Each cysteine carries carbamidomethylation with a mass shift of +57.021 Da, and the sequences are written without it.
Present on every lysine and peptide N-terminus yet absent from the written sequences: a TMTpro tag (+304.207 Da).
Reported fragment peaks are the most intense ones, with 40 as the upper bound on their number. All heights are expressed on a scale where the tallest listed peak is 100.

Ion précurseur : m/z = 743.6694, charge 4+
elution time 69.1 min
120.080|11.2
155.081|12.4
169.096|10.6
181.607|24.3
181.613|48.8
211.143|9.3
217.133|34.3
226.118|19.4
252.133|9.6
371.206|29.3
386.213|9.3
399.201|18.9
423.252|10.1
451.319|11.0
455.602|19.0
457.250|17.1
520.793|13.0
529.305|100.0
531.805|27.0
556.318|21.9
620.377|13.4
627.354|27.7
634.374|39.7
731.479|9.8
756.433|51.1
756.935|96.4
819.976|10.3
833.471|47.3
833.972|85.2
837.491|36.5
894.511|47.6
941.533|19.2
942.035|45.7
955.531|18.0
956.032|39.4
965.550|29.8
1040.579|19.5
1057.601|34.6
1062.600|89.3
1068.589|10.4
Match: RRPEVDPLPFPGPFPAGPLAVAGGPR
Estimated confidence: near certain
Modified residues: only the fixed ones
Chemical formula: C132[13C]7H216N36[15N]2O34
Precursor error: -1.1 ppm
Intensity explained: 71%
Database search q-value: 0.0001
Source protein: Steroid hormone receptor ERR1 (ESRRA, P11474)
Protein's organism: Homo sapiens
Neutral mass: 2970.648 Da
Residues whose order the peaks leave open: R1-D6, P7-L8, P11-G12, P13-F14, P18-L19, G23-R26
Interpreted peaks:
ion	m/z
imm(F)	120.080
internal-PG	155.081
internal-PA	169.096
internal-PL	211.143
internal-PAG	226.118
internal-PGP	252.133
y4+	386.213
internal-PFPG	399.201
b8+++	423.252
b9+++	455.602
y5+	457.250
b6-NH3++	520.793
b6++	529.305
y12++	531.805
y6+	556.318
y7+	627.354
b8++	634.374
b10++	756.433
b12++	833.471
b12++ isotope	833.972
y9+	837.491
y10+	894.511
b14++	955.531
b14++ isotope	956.032
y11+	965.550
b6-NH3+	1040.579
b6+	1057.601
y12+	1062.600

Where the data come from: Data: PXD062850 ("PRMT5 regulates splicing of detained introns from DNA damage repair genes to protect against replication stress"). The sample comes from Homo sapiens. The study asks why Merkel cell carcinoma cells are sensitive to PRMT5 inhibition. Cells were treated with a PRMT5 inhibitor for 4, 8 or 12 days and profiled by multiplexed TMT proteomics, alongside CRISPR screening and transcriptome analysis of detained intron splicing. Sample conditions: material: Merkel cell carcinoma cells. The sample was digested using trypsin. The spectra come from Orbitrap Eclipse, and fragmentation was by HCD.